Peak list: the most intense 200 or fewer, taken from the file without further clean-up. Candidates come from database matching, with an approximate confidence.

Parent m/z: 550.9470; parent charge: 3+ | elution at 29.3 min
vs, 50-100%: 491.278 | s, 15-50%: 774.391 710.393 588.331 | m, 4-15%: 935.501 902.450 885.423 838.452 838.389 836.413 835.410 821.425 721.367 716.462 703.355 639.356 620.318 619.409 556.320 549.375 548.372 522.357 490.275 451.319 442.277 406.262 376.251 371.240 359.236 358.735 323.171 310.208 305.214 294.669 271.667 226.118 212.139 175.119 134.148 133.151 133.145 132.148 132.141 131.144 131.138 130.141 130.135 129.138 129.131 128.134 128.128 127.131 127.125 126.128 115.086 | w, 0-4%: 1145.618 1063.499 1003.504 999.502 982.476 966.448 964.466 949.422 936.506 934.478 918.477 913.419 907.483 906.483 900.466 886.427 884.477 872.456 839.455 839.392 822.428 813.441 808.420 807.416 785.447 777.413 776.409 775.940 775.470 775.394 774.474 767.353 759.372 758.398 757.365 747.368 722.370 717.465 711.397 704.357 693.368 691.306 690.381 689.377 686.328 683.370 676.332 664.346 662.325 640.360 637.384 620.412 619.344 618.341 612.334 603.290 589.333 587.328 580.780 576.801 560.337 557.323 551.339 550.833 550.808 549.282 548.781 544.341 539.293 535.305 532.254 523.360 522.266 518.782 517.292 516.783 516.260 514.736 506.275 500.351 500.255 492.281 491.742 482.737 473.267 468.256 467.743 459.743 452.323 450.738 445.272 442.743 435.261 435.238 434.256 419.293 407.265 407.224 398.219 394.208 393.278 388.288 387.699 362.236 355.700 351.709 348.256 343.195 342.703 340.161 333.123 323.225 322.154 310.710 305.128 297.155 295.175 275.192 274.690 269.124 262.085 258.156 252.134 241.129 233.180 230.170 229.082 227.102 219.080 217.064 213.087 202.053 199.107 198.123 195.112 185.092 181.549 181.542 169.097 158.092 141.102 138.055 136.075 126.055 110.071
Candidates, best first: {"[TMTpro]-ADPPQAM[Oxidation]NALM[Oxidation]R": "99%"}
Modifications: a TMTpro tag on the N-terminus, oxidation on M7 and oxidation on M11
Elemental formula: C62[13C]7H116N18[15N]2O22S2
Share of listed intensity explained: 54%
Bond coverage: 11 of 11
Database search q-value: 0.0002
Species: Mus musculus
Observed mass: 1649.819 Da
Stretches of unproven order: none
Peak labels:
175.119: y1 +R
322.154: y2 +M[Oxidation]
435.238: y3 +L
506.275: y4 +A
620.318: y5 +N
767.353: y6 +M[Oxidation]
838.389: y7 +A
966.448: y8 +Q
1063.499: y9 +P
532.254: y9++
580.780: y10++ +P
376.251: b1 +[TMTpro]-A
491.278: b2 +D
588.331: b3 +P
813.441: b5 +PQ
884.477: b6 +A
158.092: y1-NH3
258.156: y2-CH4SO
305.128: y2-NH3
371.240: y3-CH4SO
442.277: y4-CH4SO
556.320: y5-CH4SO
603.290: y5-NH3
703.355: y6-CH4SO
774.391: y7-CH4SO
902.450: y8-CH4SO
949.422: y8-NH3
999.502: y9-CH4SO
500.255: y9-CH4SO++
548.781: y10-CH4SO++
473.267: b2-H2O
348.256: a1
560.337: a3
785.447: a5
297.155: PQA internal
323.171: PPQ internal
333.123: AM[Oxidation]N internal
394.208: PPQA internal
305.214: intact tag
126.128: reporter
127.125: reporter
127.131: reporter
128.128: reporter
128.134: reporter
129.131: reporter
129.138: reporter
130.135: reporter
130.141: reporter
131.138: reporter
131.144: reporter
132.141: reporter
132.148: reporter
133.145: reporter
133.151: reporter
134.148: reporter
492.281: b2 isotope
549.282: y10-CH4SO++ isotope
557.323: y5-CH4SO isotope
589.333: b3 isotope
704.357: y6-CH4SO isotope
775.394: y7-CH4SO isotope
839.392: y7 isotope

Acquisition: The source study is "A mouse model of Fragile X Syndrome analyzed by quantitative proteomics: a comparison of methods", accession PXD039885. Origin (species): Mus musculus. Sample details: material: cerebellum; tmt mix: wild type and Fmr1 knockout. The digest was prepared with trypsin. The instrument was Orbitrap Eclipse, and the fragmentation method was HCD.